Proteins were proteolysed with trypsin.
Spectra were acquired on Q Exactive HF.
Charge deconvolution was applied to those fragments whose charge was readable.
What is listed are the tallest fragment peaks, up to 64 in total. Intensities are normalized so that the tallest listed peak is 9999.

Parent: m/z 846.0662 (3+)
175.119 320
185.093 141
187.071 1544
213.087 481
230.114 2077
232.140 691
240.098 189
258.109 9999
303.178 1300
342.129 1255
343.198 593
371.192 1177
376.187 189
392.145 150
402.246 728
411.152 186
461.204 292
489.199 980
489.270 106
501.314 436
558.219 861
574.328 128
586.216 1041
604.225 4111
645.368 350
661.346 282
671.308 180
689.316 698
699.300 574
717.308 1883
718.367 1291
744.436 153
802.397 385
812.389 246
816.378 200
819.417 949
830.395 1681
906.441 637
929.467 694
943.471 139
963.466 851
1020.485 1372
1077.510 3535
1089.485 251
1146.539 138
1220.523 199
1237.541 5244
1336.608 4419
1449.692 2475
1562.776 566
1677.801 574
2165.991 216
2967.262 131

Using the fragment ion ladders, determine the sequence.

The precursor at m/z 846.0662, charge 3+, has a neutral mass of 2535.177 Da.

y ladder as read from the C-terminus, with water plus a proton (19.018) as the base:
y1 175.119: +156.101 = R
y2 232.140: +57.021 = G
y3 303.178: +71.038 = A
y4 402.246: +99.068 = V
y5 501.314: +99.068 = V
y6 661.346: +160.032 = C(+57.02)
y7 718.367: +57.021 = G
y8 819.417: +101.050 = T
y9 906.441: +87.024 = S
y10 963.466: +57.025 = G
y11 1020.485: +57.019 = G
y12 1077.510: +57.025 = G
y13 1237.541: +160.031 = C(+57.02)
y14 1336.608: +99.067 = V
y15 1449.692: +113.084 = L/I
y16 1562.776: +113.084 = L/I
y17 1677.801: +115.025 = D
y? 2165.991: +488.190 = a gap of unknown composition
Last y -> MH+ (whole peptide): 370.19 = a gap of unknown composition

Beginning at a proton (1.007), read the b ions from the N-terminus:
b? 187.071: +186.064 = maybe W, or A + D, or E + G; order not shown
b? 258.109: +71.038 = A
b? 371.192: +113.083 = L/I

From these steps alone: {186.064}AL{488.190}DLLVC[Carbamidomethyl]GGGSTGC[Carbamidomethyl]VVAGR. I and L are not distinguished.

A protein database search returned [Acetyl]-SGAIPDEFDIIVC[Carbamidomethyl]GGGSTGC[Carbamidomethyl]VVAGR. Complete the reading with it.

186.064: [Acetyl]-SG, 186.064 by calculation
488.190: PDEF, 488.191 by calculation
The whole peptide comes to 2535.173 Da, against 2535.177 measured.

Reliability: 99%
Peak annotations:
- y1, 175.12
- y2, 232.14
- y3, 303.18
- y4, 402.25
- y5, 501.31
- y6, 661.35
- y7, 718.37
- y8, 819.42
- y9, 906.44
- y10, 963.47
- y11, 1020.49
- y12, 1077.51
- y13, 1237.54
- y14, 1336.61
- y15, 1449.69
- y16, 1562.78
- y17, 1677.80
- y21, 2165.99
- b2, 187.07
- b3, 258.11
- b4, 371.19
- y13-NH3, 1220.52
- y17-H2O++, 830.40
- b3-H2O, 240.10
- a3, 230.11
- a4, 343.20
- int(PD-CO), 185.09
- int(PD), 213.09
- int(PDE), 342.13
- int(FDI), 376.19
- int(DEF), 392.15
- int(PDEF), 489.20
- int(FDII), 489.27
- int(PDEFD), 604.23
- int(PDEFDI), 717.31